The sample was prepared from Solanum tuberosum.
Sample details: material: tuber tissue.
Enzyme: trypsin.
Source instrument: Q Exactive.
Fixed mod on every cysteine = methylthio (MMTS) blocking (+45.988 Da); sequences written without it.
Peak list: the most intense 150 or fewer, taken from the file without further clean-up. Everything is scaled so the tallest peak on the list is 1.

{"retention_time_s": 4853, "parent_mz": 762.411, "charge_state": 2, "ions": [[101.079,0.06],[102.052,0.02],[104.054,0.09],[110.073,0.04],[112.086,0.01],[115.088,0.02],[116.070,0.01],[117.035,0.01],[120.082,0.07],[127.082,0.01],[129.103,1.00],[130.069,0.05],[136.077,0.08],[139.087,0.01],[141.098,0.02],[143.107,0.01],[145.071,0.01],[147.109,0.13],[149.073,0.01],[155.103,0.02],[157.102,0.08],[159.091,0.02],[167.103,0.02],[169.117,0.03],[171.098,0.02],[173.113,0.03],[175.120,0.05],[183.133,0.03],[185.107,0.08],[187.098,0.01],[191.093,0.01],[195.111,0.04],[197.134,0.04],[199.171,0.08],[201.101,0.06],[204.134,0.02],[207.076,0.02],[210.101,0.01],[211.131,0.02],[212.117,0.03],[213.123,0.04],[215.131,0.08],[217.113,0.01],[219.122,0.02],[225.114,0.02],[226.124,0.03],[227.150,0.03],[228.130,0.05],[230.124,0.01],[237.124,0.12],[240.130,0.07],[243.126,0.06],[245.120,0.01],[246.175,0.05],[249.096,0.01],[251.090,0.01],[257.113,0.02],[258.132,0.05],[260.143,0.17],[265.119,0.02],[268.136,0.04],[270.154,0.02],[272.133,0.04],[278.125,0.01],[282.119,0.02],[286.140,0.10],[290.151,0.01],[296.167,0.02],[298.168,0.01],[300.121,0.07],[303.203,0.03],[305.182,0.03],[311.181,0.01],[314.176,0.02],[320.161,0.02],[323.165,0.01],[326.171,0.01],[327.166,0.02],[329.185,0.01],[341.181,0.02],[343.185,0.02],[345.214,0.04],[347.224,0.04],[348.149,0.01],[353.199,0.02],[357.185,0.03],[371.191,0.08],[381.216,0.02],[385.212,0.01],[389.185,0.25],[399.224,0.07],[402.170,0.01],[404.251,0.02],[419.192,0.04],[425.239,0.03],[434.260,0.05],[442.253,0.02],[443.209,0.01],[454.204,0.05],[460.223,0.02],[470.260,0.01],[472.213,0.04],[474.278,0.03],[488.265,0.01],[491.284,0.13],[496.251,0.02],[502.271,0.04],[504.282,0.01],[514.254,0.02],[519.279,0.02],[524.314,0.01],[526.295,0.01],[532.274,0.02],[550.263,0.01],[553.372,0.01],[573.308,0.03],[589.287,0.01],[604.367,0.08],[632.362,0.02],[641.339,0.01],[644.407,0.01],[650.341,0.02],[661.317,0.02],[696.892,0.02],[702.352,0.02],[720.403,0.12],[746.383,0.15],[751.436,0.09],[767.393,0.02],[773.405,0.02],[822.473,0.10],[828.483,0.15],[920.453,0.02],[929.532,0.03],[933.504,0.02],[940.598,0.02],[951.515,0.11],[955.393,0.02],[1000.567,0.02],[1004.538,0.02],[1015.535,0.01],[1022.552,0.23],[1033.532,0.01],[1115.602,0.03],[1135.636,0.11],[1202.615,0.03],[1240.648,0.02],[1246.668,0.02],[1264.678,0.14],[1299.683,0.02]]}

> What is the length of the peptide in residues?
14 residues long.

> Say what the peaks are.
{"434.260": "y4+", "491.284": "y5+", "604.367": "y6+", "751.436": "y7+", "822.473": "y8+", "951.515": "y9+", "1022.552": "y10+", "1135.636": "y11+", "1264.678": "y12+", "696.892": "y13++", "260.143": "b2+", "389.185": "b3+", "502.271": "b4+", "573.308": "b5+", "702.352": "b6+", "920.453": "b8+", "1033.532": "b9+", "129.103": "y1-H2O+", "933.504": "y9-H2O+", "1004.538": "y10-H2O+", "1246.668": "y12-H2O+", "1015.535": "b9-H2O+", "474.278": "a4+", "419.192": "internal AEAF", "104.054": "immonium M", "120.082": "immonium F"}

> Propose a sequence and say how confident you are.
MKEIAEAFLGSTVK
How sure: 0.99
Alternative assignments: none

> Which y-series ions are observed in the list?
y4, y5, y6, y7, y8, y9, y10, y11, y12 and y13.

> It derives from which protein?
Heat shock cognate 70 kDa protein (KY290_029292, A0ABQ7UKB6), residues 131 to 144; number of other genes with the same peptide: 5.

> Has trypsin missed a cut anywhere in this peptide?
1, after K2.